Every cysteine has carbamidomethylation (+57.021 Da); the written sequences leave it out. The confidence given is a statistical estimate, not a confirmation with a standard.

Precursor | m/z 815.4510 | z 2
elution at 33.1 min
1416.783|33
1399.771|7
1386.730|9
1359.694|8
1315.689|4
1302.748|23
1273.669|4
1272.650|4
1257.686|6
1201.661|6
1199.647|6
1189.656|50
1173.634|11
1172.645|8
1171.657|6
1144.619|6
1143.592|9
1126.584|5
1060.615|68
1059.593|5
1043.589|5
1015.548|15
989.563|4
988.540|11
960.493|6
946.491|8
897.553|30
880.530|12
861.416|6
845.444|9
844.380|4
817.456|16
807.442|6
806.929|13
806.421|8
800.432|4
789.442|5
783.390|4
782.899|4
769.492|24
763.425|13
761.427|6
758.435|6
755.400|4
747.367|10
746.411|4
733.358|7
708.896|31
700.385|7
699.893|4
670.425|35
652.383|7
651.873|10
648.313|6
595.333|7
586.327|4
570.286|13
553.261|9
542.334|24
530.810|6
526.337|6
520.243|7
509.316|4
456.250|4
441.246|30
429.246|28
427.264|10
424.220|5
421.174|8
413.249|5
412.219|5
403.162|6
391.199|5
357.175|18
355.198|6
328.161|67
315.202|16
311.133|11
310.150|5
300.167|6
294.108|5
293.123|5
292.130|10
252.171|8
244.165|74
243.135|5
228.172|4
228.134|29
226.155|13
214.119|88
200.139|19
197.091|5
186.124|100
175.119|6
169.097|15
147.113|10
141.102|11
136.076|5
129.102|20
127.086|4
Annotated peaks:
* 129.102 = y1-H2O
* 136.076 = imm(Y)
* 141.102 = int(AP-CO)
* 147.113 = y1
* 169.097 = int(AP)
* 186.124 = a2
* 197.091 = b2-NH3
* 200.139 = int(NL-CO)
* 214.119 = b2
* 226.155 = y2-H2O
* 228.134 = int(NL)
* 228.172 = int(VK)
* 243.135 = int(LE)
* 244.165 = y2
* 292.130 = int(YQ)
* 300.167 = a3
* 310.150 = b3-H2O
* 311.133 = b3-NH3
* 315.202 = y3
* 328.161 = b3
* 357.175 = int(NLE)
* 391.199 = int(YQV)
* 403.162 = int(EYQ-H2O)
* 412.219 = y4-NH3
* 413.249 = a4
* 421.174 = int(EYQ)
* 424.220 = b4-NH3
* 427.264 = int(KINA)
* 429.246 = y4
* 441.246 = b4
* 520.243 = int(NLEY)
* 530.810 = y9++
* 542.334 = y5
* 553.261 = b5-NH3
* 570.286 = b5
* 586.327 = y10-H2O++
* 595.333 = y10++
* 651.873 = y11++
* 670.425 = y6
* 699.893 = y12-H2O++
* 700.385 = y12-NH3++
* 708.896 = y12++
* 733.358 = b6
* 758.435 = y13++
* 769.492 = y7
* 806.929 = precursor-NH3++
* 844.380 = b7-NH3
* 861.416 = b7
* 880.530 = y8-NH3
* 897.553 = y8
* 1043.589 = y9-NH3
* 1060.615 = y9
* 1171.657 = y10-H2O
* 1172.645 = y10-NH3
* 1189.656 = y10
* 1201.661 = b10
* 1302.748 = y11
* 1315.689 = b11
* 1386.730 = b12
* 1399.771 = y12-NH3
* 1416.783 = y12
Interpretation: NVNLEYQVKINAPK 99%
Modified residues: none
Theoretical neutral mass: 1628.8886 Da
Precursor mass error: -0.7 ppm
Share of listed intensity explained: 81%
Bonds covered: 13 of 13
Precursor neutral mass: 1628.887 Da
Residues whose order the peaks leave open: none

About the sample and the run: Conditions of this sample: run type: standard. Peptide fragmentation: HCD. The sample consists of synthetic peptides.